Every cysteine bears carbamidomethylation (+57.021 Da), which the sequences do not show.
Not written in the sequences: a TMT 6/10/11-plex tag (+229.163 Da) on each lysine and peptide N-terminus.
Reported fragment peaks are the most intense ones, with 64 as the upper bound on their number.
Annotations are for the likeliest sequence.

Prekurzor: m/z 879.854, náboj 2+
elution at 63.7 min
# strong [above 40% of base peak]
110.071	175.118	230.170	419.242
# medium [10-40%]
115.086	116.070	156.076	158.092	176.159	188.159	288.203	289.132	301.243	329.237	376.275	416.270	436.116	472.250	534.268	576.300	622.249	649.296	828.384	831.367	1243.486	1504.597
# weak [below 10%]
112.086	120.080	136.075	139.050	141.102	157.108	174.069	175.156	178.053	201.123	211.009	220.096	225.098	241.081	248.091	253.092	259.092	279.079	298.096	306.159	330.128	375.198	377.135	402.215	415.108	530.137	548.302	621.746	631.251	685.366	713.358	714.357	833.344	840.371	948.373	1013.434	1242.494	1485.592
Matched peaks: 175.12: y_1 +R; 306.16: y_2 +M; 419.24: y_3 +I; 534.27: y_4 +D; 649.30: y_5 +D; 329.24: b_1 +V; 416.27: b_2 +S; 576.30: b_3 +C; 713.36: b_4 +H; 828.38: b_5 +D; 157.11: y_1-H2O; 158.09: y_1-NH3; 289.13: y_2-NH3; 402.22: y_3-NH3; 833.34: y_7-H3PO4; 948.37: y_8-H3PO4; 1242.49: b_9-H3PO4; 621.75: b_9-H3PO4²⁺; 301.24: a_1; 548.30: a_3; 685.37: a_4; 225.10: internal HD-CO; 253.09: internal HD; 298.10: internal CH; 110.07: immonium H; 112.09: immonium R-NH3; 230.17: tag ion
Proposed peptide: VSCHDS(+79.97)DDDIMR (prob. 99%)
Elemental formula: C63[13C]4H109N19[15N]O29PS2
Matched intensity: 60%
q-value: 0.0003
Taxon: Homo sapiens
Precursor neutral mass: 1757.693 Da
Stretches of unproven order: S6-D7

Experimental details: Species sampled: Homo sapiens. Sample details: strain: KKU-213; material: biliary tract cancer cells; extract: whole proteome. Protein cleavage by trypsin. What were the spectra measured on? Q Exactive.